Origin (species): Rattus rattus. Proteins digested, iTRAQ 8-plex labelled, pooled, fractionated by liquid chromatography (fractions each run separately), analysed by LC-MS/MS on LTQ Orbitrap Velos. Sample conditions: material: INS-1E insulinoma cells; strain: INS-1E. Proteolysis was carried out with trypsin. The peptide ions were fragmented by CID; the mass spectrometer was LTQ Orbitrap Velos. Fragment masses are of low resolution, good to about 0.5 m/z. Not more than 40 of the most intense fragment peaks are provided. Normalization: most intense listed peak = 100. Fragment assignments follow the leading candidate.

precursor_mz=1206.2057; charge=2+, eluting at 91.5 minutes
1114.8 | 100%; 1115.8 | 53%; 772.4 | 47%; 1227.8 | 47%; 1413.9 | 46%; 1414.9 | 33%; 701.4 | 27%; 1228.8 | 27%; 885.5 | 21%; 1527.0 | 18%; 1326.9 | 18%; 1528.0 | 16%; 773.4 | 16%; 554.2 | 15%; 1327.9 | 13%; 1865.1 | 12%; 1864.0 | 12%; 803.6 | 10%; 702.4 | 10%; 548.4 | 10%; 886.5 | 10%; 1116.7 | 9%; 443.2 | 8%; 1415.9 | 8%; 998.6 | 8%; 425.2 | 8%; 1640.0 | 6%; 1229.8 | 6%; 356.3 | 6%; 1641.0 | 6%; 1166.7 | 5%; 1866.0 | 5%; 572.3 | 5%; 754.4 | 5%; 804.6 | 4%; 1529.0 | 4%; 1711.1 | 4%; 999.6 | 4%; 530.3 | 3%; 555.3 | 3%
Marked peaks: y_2+ +PK[+304.2054] at 548.4, y_4+ +RV at 803.6, y_7+ +PTI at 1114.8, y_8+ +L at 1227.8, y_9+ +V at 1326.9, y_10+ +S at 1413.9, y_11+ +L at 1527.0, y_12+ +L at 1640.0, y_13+ +A at 1711.1, b_3+ +[+42.0106]-AEL at 356.3, b_4+ +S at 443.2, b_5+ +E at 572.3, b_6+ +E at 701.4, b_7+ +A at 772.4, b_8+ +L at 885.5, b_9+ +L at 998.6, b_17+ at 1864.0, y_2-H2O+ at 530.3, b_4-H2O+ at 425.2, b_5-H2O+ at 554.2, b_7-H2O+ at 754.4, b_11-H2O+ at 1166.7, b_6+ isotope at 702.4, b_7+ isotope at 773.4, y_4+ isotope at 804.6, b_8+ isotope at 886.5, y_7+ isotope at 1115.8, y_8+ isotope at 1228.8, y_9+ isotope at 1327.9, y_10+ isotope at 1414.9, y_11+ isotope at 1528.0, y_12+ isotope at 1641.0, b_17+ isotope at 1865.1
Sequences that fit:
* [+42.0106]-AELSEEALLSVLPTIRVPK[+304.2054] (confidence 99%)
PTMs: acetylation on the N-terminus and an iTRAQ 8-plex tag on K19; Precursor mass error: -0.9 ppm; Explained intensity: 94%; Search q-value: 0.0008; Protein match: Ubiquitin carboxyl-terminal hydrolase (Usp5, A6ILL7); Precursor neutral mass: 2410.397 Da; Order not shown by the fragments: A1-L3, P13-I15, R16-V17, P18-K19